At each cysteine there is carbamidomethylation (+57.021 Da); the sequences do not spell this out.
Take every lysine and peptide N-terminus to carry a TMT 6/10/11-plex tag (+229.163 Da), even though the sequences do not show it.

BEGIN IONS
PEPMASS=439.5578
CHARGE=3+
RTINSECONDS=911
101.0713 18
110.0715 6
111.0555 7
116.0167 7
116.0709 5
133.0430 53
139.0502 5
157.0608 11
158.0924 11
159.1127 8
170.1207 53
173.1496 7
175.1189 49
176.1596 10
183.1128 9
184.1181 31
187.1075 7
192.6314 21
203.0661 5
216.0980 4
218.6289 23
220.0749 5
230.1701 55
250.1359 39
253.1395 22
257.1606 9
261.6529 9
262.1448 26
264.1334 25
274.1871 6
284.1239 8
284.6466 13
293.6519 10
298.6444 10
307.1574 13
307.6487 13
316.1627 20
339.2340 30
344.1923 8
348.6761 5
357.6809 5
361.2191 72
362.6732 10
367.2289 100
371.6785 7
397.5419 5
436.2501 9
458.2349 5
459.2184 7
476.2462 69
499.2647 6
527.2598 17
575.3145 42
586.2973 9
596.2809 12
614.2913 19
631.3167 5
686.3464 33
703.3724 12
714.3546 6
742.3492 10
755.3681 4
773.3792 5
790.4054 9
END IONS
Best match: HCSQVDSVR [very high]
Theoretical neutral mass: 1315.6506 Da; Explained intensity: 69%; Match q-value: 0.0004; Residues whose order the peaks leave open: none
What each peak is:
imm(Q) 101.0713
imm(H) 110.0715
imm(C(cam)) 133.0430
y1-NH3 158.0924
internal SV-CO 159.1127
y1 175.1189
b1++ 184.1181
internal SV 187.1075
internal DS 203.0661
internal SQ 216.0980
tag ion 230.1701
y2-NH3 257.1606
b2++ 264.1334
y2 274.1871
b3-H2O++ 298.6444
b3++ 307.6487
a1 339.2340
y3-NH3 344.1923
y3 361.2191
b4-H2O++ 362.6732
b1 367.2289
b4++ 371.6785
y4-H2O 458.2349
y4-NH3 459.2184
y4 476.2462
a2 499.2647
b2 527.2598
y5 575.3145
a3 586.2973
b3-H2O 596.2809
b3 614.2913
y6-NH3 686.3464
y6 703.3724
a4 714.3546
b4 742.3492
y7-NH3 773.3792
y7 790.4054

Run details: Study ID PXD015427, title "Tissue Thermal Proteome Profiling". The sample is from Rattus norvegicus. Peptides were produced with trypsin as the protease. Instrument: Q Exactive (fragmentation by HCD).